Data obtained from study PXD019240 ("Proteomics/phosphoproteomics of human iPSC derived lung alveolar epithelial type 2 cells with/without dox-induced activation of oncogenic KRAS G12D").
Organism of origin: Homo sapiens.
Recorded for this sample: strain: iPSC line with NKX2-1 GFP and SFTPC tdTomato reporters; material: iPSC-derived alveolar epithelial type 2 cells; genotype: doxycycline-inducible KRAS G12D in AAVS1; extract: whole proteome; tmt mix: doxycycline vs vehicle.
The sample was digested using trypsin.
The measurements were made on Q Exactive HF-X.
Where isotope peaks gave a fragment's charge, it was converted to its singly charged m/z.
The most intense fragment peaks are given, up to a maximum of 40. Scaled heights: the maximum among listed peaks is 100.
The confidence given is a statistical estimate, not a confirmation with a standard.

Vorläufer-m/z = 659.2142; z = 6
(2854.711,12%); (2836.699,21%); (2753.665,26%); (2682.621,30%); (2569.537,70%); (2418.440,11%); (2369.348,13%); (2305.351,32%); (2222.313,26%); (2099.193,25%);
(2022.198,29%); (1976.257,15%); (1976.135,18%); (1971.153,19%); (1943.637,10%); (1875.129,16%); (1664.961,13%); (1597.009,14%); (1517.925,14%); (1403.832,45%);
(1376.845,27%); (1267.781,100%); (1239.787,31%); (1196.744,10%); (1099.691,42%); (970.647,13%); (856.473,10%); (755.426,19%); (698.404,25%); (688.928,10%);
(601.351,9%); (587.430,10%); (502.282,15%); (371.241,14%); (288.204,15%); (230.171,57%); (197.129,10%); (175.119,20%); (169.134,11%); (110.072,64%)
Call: [+229.1629]-VVQGK[+229.1629]EPAHLM[+15.9949]SLFGGK[+229.1629]PM[+15.9949]IIYK[+229.1629]GGTSR - strong, 90%
Mass error: -1.1 ppm; Explained intensity: 51%; Backbone bonds with an ion: 7 of 27; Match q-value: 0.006; Observed mass: 3949.242 Da
Annotated peaks: b8 = 1267.781, imm. H = 110.072, whole tag = 230.171, y11-CH4SO = 1403.832, b6 = 1099.691, a8 = 1239.787, y15-CH4SO = 2022.198, y17-CH4SO = 2222.313, y1 = 175.119, y14-CH4SO = 1875.129, b10 = 1517.925, y18-CH4SO = 2369.348, b11 = 1664.961, b5 = 970.647, b7 = 1196.744